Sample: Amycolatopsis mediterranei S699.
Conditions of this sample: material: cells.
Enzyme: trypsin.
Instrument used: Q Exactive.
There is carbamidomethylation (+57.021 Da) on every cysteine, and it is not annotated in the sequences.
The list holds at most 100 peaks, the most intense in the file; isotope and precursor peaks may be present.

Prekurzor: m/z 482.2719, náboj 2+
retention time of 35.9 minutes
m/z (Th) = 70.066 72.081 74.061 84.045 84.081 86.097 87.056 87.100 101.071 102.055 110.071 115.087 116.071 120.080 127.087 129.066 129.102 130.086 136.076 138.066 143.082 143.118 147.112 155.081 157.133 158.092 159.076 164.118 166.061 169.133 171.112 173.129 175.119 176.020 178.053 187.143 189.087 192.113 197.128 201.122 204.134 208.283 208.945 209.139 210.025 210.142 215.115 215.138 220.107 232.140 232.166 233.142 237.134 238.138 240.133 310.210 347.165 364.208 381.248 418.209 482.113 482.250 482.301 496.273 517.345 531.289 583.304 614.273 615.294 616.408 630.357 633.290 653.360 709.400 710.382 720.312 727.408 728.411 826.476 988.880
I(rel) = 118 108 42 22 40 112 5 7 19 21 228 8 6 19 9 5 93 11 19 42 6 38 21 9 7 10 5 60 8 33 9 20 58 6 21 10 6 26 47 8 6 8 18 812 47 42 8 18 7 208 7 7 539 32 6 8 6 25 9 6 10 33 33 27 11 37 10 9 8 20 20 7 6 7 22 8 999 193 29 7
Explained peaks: 175.12 (y1 +R), 232.14 (y2 +G), 347.17 (y3 +D), 531.29 (y5 +LA), 630.36 (y6 +V), 727.41 (y7 +P), 364.21 (y7^2), 826.48 (y8 +V), 237.13 (b2 +HV), 158.09 (y1-NH3), 215.12 (y2-NH3), 709.40 (y7-H2O), 710.38 (y7-NH3), 209.14 (a2), 169.13 (internal VP-CO), 197.13 (internal VP), 310.21 (internal PVL), 381.25 (internal PVLA), 496.27 (internal PVLAD), 70.07 (imm(P)), 72.08 (imm(V)), 86.10 (imm(L/I)), 110.07 (imm(H)), 87.10 (imm(L/I) iso1), 210.14 (a2 iso1), 233.14 (y2 iso1), 238.14 (b2 iso1), 728.41 (y7 iso1)
Peptide: HVPVLADGR, 0.99
Modified residues: none
Chemical formula: C42H70N14O12
Monoisotopic mass: 962.5298 Da
Intensity explained: 80%
Backbone bonds with an ion: 7 of 8
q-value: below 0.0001
Protein match: Signal transduction protein (RAM_12235, A0A9R0NUJ1)
Order taken from the database: L5-A6